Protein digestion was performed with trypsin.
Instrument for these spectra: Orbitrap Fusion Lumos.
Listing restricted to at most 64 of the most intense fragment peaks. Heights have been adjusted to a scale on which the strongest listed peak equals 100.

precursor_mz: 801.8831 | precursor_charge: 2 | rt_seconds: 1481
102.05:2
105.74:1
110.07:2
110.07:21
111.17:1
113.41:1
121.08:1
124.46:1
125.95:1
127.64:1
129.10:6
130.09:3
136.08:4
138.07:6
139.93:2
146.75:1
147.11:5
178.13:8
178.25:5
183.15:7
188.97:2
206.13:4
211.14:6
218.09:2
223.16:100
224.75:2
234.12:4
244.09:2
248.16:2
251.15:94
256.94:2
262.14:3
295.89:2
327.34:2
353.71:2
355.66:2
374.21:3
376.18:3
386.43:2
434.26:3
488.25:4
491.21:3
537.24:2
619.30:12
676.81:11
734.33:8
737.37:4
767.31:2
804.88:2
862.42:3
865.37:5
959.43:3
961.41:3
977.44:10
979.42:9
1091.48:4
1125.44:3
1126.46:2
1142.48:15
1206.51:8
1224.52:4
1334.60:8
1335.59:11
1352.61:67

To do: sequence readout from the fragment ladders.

The precursor at m/z 801.8831, charge 2+, has a neutral mass of 1601.752 Da.

For the y series, read from the C-terminus and start from water plus a proton (19.018):
y1 147.11: +128.09 = K
y2 262.14: +115.03 = D
y3 376.18: +114.04 = N
y4 491.21: +115.03 = D
y5 619.30: +128.09 = K
y6 734.33: +115.03 = D
y7 865.37: +131.04 = M
y8 979.42: +114.05 = N
y9 1142.48: +163.06 = Y
y11 1352.61: +210.13 = tentatively L/I + P, order unknown
How far from the last y ion to MH+? 250.15 = tentatively H + L/I, order unknown

What the steps support is <gap 250.15><gap 210.13>YNMDKDNDK; they leave the rest open.

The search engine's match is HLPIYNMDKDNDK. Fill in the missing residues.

250.15 Da is HL, whose residues add up to 250.143.
210.13 Da is PI, whose residues add up to 210.137.
Its calculated mass is 1601.751 Da, and the precursor gives 1601.752.

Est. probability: 0.99
Peak labels: 147.11 is y1, 262.14 is y2, 376.18 is y3, 491.21 is y4, 619.30 is y5, 734.33 is y6, 865.37 is y7, 979.42 is y8, 1142.48 is y9, 1352.61 is y11, 676.81 is y11^2+, 251.15 is b2, 129.10 is y1-H2O, 130.09 is y1-NH3, 961.41 is y8-H2O, 1125.44 is y9-NH3, 1334.60 is y11-H2O, 1335.59 is y11-NH3, 223.16 is a2, 183.15 is LP-CO internal, 211.14 is LP internal, 374.21 is PIY internal, 488.25 is PIYN internal, 110.07 is H immonium, 136.08 is Y immonium